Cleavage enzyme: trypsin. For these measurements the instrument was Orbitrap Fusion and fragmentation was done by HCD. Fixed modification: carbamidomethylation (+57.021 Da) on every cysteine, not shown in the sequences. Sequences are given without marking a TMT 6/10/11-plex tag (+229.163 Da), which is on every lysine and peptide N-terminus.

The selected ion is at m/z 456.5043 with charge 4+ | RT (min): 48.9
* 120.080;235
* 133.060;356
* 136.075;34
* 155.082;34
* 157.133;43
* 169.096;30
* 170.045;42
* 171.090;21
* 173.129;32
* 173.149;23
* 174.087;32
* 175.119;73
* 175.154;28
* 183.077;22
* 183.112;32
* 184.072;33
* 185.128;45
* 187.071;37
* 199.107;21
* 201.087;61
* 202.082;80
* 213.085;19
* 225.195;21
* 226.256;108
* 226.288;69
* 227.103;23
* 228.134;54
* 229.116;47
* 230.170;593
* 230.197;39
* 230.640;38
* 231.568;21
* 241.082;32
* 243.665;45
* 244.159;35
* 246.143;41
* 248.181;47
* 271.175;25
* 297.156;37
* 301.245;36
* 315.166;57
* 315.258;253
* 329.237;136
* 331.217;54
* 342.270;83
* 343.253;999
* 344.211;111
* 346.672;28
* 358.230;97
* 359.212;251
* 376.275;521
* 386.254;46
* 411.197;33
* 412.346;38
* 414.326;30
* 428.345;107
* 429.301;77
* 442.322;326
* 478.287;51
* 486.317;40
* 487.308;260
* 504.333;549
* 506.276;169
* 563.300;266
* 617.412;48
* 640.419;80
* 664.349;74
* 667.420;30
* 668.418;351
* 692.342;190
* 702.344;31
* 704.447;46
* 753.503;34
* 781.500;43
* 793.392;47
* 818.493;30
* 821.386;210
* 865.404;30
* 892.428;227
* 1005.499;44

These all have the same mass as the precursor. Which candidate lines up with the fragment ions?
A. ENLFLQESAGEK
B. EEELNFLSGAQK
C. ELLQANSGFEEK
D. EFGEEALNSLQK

D; EFGEEALNSLQK. b and y ions with a match: 2 for A, 3 for B, 2 for C and 12 for D.

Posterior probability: 99%
Fragment assignments:
120.080 → immonium F
230.170 → intact tag
244.159 → y(2)-NH3++
297.156 → int(LNS-H2O)
315.166 → int(LNS)
331.217 → a(1)
344.211 → y(4)-NH3++
359.212 → b(1)
376.275 → y(1)
478.287 → a(2)
487.308 → y(2)-NH3
504.333 → y(2)
506.276 → b(2)
563.300 → b(3)
617.412 → y(3)
664.349 → a(4)
692.342 → b(4)
704.447 → y(4)
793.392 → a(5)
818.493 → y(5)
821.386 → b(5)
892.428 → b(6)
1005.499 → b(7)